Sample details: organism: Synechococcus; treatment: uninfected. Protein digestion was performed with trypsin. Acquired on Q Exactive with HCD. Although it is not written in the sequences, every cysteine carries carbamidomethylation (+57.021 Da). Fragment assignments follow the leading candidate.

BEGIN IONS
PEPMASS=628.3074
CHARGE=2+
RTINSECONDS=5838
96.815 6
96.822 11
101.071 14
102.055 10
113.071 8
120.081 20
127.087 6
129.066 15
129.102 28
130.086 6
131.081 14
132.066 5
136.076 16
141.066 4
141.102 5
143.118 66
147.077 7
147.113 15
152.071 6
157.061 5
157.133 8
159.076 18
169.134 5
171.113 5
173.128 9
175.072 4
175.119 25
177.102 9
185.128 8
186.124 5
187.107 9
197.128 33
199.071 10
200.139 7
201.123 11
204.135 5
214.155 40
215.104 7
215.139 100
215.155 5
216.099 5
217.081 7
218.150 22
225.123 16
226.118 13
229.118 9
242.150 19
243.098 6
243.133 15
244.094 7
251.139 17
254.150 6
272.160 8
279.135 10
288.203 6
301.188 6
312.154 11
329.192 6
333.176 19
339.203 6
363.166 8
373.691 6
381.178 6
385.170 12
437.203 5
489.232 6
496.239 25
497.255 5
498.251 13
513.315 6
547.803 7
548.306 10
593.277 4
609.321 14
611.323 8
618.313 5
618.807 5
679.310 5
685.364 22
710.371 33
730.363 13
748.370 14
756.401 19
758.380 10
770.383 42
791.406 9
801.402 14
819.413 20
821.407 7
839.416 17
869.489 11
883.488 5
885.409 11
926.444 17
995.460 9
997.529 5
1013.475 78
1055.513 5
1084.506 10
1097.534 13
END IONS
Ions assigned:
m/z 147.113: y1
m/z 218.150: y2
m/z 333.176: y3
m/z 496.239: y4
m/z 609.321: y5
m/z 710.371: y6
m/z 839.416: y7
m/z 926.444: y8
m/z 1013.475: y9
m/z 243.133: b2
m/z 129.102: y1-H2O
m/z 130.086: y1-NH3
m/z 200.139: y2-H2O
m/z 201.123: y2-NH3
m/z 821.407: y7-H2O
m/z 995.460: y9-H2O
m/z 225.123: b2-H2O
m/z 312.154: b3-H2O
m/z 102.055: a1
m/z 215.139: a2
m/z 136.076: Y immonium
Best match: EISSETLYDAK (high)
PTMs: none
Theoretical neutral mass: 1254.5980 Da
Error: +1.8 ppm
Bonds covered: 9 of 10
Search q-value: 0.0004
Precursor neutral mass: 1254.600 Da
Residues whose order the peaks leave open: E1-I2